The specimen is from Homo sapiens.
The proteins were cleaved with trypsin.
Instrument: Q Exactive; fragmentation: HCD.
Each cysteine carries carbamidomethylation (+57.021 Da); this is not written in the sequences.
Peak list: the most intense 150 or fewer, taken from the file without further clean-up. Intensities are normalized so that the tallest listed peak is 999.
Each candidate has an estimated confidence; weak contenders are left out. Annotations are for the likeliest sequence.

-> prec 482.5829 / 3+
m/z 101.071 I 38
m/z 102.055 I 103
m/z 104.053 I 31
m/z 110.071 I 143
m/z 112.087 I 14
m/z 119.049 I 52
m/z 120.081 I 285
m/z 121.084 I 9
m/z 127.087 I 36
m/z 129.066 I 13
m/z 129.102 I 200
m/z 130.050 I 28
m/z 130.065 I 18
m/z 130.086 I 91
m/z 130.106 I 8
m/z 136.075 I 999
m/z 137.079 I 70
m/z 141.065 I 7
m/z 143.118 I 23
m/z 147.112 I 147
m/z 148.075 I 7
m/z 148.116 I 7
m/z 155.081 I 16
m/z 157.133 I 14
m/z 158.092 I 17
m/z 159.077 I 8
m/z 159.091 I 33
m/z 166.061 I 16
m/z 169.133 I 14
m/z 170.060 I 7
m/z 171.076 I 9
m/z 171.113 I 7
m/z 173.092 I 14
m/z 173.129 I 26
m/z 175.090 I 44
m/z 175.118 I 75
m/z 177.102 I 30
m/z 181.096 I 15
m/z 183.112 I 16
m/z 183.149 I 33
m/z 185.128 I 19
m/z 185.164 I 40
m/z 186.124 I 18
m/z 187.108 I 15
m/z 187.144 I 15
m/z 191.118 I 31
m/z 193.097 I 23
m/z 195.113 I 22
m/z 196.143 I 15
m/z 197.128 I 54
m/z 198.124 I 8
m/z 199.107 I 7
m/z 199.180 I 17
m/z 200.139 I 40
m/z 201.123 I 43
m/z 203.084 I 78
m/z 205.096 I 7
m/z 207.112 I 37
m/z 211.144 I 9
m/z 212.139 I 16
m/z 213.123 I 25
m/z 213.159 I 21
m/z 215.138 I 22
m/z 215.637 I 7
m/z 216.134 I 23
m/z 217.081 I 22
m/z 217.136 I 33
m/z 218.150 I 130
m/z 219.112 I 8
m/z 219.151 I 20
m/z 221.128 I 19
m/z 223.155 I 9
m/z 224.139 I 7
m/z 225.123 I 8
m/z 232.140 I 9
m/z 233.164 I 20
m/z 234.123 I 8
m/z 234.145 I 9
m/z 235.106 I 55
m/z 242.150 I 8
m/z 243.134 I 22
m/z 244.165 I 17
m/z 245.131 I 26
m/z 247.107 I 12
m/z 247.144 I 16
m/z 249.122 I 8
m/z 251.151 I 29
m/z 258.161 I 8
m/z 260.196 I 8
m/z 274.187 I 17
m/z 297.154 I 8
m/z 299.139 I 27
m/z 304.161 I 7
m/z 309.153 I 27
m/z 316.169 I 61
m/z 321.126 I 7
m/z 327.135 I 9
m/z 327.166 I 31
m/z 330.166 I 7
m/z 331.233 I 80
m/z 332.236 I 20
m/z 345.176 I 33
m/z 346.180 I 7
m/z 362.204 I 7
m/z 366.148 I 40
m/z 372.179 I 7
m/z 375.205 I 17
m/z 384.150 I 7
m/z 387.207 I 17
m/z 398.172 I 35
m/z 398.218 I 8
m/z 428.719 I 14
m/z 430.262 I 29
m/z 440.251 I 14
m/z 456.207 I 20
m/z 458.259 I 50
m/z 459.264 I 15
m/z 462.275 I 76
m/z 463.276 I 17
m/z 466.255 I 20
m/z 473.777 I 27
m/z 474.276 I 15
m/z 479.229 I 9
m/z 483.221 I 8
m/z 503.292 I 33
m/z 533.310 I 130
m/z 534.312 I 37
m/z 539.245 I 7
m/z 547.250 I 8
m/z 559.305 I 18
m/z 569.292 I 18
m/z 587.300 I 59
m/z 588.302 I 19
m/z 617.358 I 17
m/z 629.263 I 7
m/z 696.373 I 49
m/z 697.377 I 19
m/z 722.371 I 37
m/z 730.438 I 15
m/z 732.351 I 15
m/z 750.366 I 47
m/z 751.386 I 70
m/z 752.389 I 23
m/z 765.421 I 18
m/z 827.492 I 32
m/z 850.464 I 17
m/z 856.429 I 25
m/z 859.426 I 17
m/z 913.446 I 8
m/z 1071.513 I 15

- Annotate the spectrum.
  m/z 147.112: y1
m/z 218.150: y2
m/z 331.233: y3
m/z 462.275: y4
m/z 533.310: y5
m/z 696.373: y6
m/z 216.134: b2
m/z 345.176: b3
m/z 173.092: b3++
m/z 458.259: b4
m/z 587.300: b5
m/z 750.366: b6
m/z 129.102: y1-H2O
m/z 130.086: y1-NH3
m/z 200.139: y2-H2O
m/z 201.123: y2-NH3
m/z 198.124: b2-H2O
m/z 199.107: b2-NH3
m/z 327.166: b3-H2O
m/z 440.251: b4-H2O
m/z 569.292: b5-H2O
m/z 732.351: b6-H2O
m/z 430.262: a4
m/z 559.305: a5
m/z 722.371: a6
m/z 157.133: internal-LA-CO
m/z 175.090: internal-AM-CO
m/z 185.128: internal-LA
m/z 203.084: internal-AM
m/z 207.112: internal-YA-CO
m/z 215.138: internal-EI-CO
m/z 217.081: internal-SE
m/z 217.136: internal-ML-CO
m/z 225.123: internal-EI-H2O
m/z 235.106: internal-YA
m/z 243.134: internal-EI
m/z 245.131: internal-ML
m/z 299.139: internal-YY-CO
m/z 316.169: internal-AML
m/z 327.135: internal-YY
m/z 330.166: internal-SEI
m/z 366.148: internal-YAM
m/z 372.179: internal-EIE
m/z 387.207: internal-AMLA
m/z 398.172: internal-YYA
m/z 479.229: internal-YAML
m/z 102.055: immonium E
m/z 104.053: immonium M
m/z 136.075: immonium Y
m/z 137.079: immonium Y 13C
m/z 148.116: y1 13C
m/z 219.151: y2 13C
m/z 332.236: y3 13C
m/z 346.180: b3 13C
m/z 459.264: b4 13C
m/z 463.276: y4 13C
m/z 534.312: y5 13C
m/z 588.302: b5 13C
m/z 697.377: y6 13C

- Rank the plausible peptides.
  {"KSEIEYYAMLAK": "99%"}

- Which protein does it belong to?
  Large ribosomal subunit protein eL30 (RPL30, P62888), residues 57 to 68.